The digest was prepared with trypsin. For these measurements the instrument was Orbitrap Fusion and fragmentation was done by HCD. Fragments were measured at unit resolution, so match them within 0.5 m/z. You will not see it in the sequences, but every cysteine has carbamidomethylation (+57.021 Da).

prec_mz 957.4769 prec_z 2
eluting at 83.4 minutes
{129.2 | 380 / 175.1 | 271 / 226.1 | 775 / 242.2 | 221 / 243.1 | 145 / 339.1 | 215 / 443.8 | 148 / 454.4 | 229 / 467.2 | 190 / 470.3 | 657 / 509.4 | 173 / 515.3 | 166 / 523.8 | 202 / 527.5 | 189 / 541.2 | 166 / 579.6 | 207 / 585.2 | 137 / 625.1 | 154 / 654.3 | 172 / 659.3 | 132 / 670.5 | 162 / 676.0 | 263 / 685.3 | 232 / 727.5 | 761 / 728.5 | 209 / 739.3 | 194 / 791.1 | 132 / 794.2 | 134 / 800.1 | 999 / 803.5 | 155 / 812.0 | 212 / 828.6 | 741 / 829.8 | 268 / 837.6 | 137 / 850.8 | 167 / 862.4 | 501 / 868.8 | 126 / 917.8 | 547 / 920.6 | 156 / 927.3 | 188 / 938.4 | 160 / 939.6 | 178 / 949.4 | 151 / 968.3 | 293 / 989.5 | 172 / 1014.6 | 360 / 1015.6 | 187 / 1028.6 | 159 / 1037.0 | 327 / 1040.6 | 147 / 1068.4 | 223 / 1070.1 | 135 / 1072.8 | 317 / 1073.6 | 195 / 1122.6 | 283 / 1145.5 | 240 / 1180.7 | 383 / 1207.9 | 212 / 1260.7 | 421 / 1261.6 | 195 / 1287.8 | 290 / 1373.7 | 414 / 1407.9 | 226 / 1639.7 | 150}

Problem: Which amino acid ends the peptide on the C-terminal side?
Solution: Residue: arginine (R).

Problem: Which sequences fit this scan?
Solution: SLDPQLDMWTGAEPVVR (0.99)

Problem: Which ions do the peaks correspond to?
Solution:
m/z 175.1: y_1+
m/z 470.3: y_4+
m/z 541.2: b_5+
m/z 654.3: b_6+
m/z 670.5: y_6+
m/z 727.5: y_7+
m/z 728.5: y_7+ M+1
m/z 800.1: y_14++
m/z 828.6: y_8+
m/z 1014.6: y_9+
m/z 1015.6: y_9+ M+1
m/z 1068.4: b_9-H2O+
m/z 1145.5: y_10+
m/z 1260.7: y_11+
m/z 1261.6: y_11+ M+1
m/z 1373.7: y_12+

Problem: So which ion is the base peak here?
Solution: The peak at m/z 800.1 is assigned to y_14++, which represents the last 14 residues (PQLDMWTGAEPVVR), charge 2+.

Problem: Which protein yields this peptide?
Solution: Ubiquinone biosynthesis protein, putative 2-polyprenylphenol 6-hydroxylase (ubiB, A0A2N9ALX5), residues 419 to 435.